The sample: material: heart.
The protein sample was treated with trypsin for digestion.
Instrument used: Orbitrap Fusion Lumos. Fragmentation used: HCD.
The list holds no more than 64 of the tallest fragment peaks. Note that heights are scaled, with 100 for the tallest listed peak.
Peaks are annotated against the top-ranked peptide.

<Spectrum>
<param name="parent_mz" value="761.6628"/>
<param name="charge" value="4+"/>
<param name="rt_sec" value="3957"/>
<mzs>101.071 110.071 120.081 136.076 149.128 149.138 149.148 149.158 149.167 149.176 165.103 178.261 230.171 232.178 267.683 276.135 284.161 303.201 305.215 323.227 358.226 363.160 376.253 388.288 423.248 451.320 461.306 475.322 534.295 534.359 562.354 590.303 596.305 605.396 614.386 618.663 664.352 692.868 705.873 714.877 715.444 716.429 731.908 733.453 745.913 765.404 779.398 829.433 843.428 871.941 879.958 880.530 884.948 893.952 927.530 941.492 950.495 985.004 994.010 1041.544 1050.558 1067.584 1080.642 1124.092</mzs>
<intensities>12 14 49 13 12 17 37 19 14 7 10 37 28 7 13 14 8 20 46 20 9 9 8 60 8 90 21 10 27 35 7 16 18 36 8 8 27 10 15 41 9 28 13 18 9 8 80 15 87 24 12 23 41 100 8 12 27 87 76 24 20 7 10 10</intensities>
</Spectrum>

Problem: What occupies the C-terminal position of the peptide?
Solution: Lysine, symbol K.

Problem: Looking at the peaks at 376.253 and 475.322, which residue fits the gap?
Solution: That is a gap of 99.069, so it matches valine (V) (residue mass 99.068).

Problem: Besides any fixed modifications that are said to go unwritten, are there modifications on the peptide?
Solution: Yes, the following: a TMTpro tag on the N-terminus, oxidation on M20 and a TMTpro tag on K21.

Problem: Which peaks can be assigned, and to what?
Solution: 451.320 = y1+, 376.253 = b1+, 475.322 = b2+, 1067.584 = b7+, 534.295 = b7++, 664.352 = b9++, 714.877 = b10++, 779.398 = b11++, 843.428 = b12++, 893.952 = b13++, 950.495 = b14++, 994.010 = b15++, 1050.558 = b16++, 1124.092 = b17++, 534.359 = y2-CH4SO+, 605.396 = y3-CH4SO+, 733.453 = y4-CH4SO+, 1080.642 = y7-CH4SO+, 705.873 = b10-H2O++, 884.948 = b13-H2O++, 941.492 = b14-H2O++, 985.004 = b15-H2O++, 1041.544 = b16-H2O++, 276.135 = internal FQ, 101.071 = imm Q, 120.081 = imm F, 136.076 = imm Y, 305.215 = cleaved tag

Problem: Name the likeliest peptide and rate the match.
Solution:
- (+304.21)-AVTGYRDPYTEQTISLFQAM(+15.99)K(+304.21) - 0.90

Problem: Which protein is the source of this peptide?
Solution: Plectin (Plec, Q9QXS1), residues 3911 to 3931.

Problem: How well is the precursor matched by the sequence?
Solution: Error +7.9 ppm vs. calculated m/z 761.6568.